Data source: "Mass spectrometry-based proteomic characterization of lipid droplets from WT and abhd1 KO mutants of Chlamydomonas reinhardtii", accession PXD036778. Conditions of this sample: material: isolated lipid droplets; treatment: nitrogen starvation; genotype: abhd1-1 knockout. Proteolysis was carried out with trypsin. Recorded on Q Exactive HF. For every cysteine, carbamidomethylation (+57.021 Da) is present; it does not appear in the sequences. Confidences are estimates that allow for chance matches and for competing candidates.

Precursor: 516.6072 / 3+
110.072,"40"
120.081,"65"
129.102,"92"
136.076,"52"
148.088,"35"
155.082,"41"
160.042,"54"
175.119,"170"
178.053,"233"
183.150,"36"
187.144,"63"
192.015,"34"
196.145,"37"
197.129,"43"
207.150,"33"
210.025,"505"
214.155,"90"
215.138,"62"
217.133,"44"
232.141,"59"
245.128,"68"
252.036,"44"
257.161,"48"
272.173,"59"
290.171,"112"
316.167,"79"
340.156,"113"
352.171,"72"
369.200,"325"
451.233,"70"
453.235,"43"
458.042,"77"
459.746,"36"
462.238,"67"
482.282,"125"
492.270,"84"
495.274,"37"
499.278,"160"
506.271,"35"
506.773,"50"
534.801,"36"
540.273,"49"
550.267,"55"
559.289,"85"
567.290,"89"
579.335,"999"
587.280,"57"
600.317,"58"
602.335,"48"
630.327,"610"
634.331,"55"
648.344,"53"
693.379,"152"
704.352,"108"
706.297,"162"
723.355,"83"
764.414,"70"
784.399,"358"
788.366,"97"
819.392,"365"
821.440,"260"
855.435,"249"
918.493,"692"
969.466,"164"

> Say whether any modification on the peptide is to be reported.
No modification to report.

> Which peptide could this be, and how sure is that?
1) KGEPFAPGANPLHGR (firm)

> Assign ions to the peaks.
{"110.072": "imm. H", "120.081": "imm. F", "155.082": "int PG", "175.119": "y1+", "217.133": "int PF-CO", "232.141": "y2+", "245.128": "int PF", "290.171": "y5++", "316.167": "int PFA", "352.171": "y3-NH3+", "369.200": "y3+", "451.233": "y9-NH3++", "459.746": "y9++", "482.282": "y4+", "495.274": "y10++", "559.289": "b5+", "579.335": "y5+", "630.327": "b6+", "693.379": "y6+", "764.414": "y7+", "784.399": "b8+", "821.440": "y8+", "855.435": "b9+", "918.493": "y9+", "969.466": "b10+"}

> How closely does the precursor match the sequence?
The m/z calculates to 516.6074, so the error is -0.4 ppm.